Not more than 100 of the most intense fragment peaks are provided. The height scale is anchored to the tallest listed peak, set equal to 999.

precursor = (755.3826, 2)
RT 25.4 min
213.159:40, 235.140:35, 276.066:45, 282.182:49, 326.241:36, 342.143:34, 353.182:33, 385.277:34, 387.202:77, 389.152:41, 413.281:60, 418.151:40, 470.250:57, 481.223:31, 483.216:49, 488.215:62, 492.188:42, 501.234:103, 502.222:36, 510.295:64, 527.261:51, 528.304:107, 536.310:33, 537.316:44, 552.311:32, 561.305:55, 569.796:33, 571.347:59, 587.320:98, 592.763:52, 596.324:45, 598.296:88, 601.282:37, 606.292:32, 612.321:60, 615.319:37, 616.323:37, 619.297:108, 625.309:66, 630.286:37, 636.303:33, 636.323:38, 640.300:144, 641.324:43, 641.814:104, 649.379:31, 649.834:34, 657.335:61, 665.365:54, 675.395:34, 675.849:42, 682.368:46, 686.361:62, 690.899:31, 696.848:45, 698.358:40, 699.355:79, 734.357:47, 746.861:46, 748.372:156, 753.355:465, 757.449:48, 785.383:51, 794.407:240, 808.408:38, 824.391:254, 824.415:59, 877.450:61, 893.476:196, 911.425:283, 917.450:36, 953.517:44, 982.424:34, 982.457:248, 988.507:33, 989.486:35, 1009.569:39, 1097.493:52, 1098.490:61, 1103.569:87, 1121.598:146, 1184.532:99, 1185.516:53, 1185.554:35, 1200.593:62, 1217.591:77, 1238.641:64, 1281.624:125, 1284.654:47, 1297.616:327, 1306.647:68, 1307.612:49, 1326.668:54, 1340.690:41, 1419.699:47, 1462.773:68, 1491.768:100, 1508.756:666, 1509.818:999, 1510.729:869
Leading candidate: VILSDASAPGEGEHK (near certain, 99%)
Mods: none; Molecular formula: C64H104N18O24; Theoretical neutral mass: 1508.7471 Da; Mass error: +2.4 ppm; Matched intensity: 28%; Backbone bonds with an ion: 7 of 14; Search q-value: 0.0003; Precursor neutral mass: 1508.751 Da; Peptide ends: one end was not made by the enzyme
Peak identities: {"b(2)": 213.159, "b(3)": 326.241, "b(4)": 413.281, "y(10)-NH3++": 483.216, "b(5)-H2O": 510.295, "b(5)": 528.304, "y(12)++": 592.763, "y(13)-H2O++": 640.300, "b(7)": 686.361, "y(14)-H2O++": 696.848, "prec-NH3++": 746.861, "y(7)": 753.355, "y(8)": 824.391, "b(10)-H2O": 893.476, "y(9)": 911.425, "y(10)": 982.457, "y(11)": 1097.493, "y(11) isotope": 1098.490, "y(12)": 1184.532, "y(13)": 1297.616}

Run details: Species of origin: Mus musculus. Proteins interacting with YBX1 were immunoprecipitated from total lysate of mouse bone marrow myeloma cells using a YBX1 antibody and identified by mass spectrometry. Sample details: material: bone marrow myeloma cells; treatment: immunoprecipitation with anti-YBX1 antibody; extract: YBX1 immunoprecipitate, in-gel trypsin digest. Protease used: trypsin. Precursors were fragmented using CID; instrument: Q Exactive HF.